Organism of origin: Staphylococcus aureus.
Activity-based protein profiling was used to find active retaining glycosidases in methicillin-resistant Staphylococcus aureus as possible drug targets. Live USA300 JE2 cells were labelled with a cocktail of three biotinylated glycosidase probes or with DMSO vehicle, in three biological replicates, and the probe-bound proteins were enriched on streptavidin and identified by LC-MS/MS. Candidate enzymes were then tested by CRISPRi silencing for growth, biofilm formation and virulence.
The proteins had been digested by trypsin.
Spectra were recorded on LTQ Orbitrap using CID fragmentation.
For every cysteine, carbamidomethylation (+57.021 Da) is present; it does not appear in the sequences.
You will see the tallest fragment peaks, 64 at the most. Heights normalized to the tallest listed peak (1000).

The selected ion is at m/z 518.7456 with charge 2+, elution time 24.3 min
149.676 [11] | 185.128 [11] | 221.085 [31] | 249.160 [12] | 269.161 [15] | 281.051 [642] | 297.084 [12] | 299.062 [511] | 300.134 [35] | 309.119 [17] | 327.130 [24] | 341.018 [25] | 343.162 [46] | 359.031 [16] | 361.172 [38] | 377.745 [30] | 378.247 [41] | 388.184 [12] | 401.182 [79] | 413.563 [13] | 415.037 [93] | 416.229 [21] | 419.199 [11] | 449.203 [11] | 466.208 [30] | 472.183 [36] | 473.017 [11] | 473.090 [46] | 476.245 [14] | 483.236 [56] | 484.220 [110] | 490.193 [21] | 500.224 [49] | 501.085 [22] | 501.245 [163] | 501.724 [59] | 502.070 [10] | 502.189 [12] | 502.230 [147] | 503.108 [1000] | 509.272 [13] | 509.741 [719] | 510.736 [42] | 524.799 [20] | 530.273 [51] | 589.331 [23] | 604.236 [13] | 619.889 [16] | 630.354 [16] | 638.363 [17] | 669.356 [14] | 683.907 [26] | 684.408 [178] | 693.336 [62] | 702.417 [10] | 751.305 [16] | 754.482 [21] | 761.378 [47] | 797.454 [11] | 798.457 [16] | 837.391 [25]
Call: QAGSYNFIH, probability 85%; alternatively another sequence or form, probability 15%
Elemental formula: C47H65N13O14; Monoisotopic mass: 1035.4774 Da; Precursor error: -0.7 ppm; Matched intensity: 20%; Bond coverage: 5 of 8; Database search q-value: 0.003; Protein: Staphylococcal secretory antigen ssaA1 (ssaA1, Q7A2K8); Location: 247-255; Organism: Staphylococcus aureus; Specificity: one end was not made by the enzyme; Order not fixed by the main ion series: Q1-A2, G3-S4, I8-H9
Annotation:
y2+	269.161
b4-NH3+	327.130
y3+	416.229
y7++	419.199
b5-NH3+	490.193
p-H2O++	509.741
y4+	530.273
b6-NH3+	604.236
y5+	693.336
b7-NH3+	751.305
y7+	837.391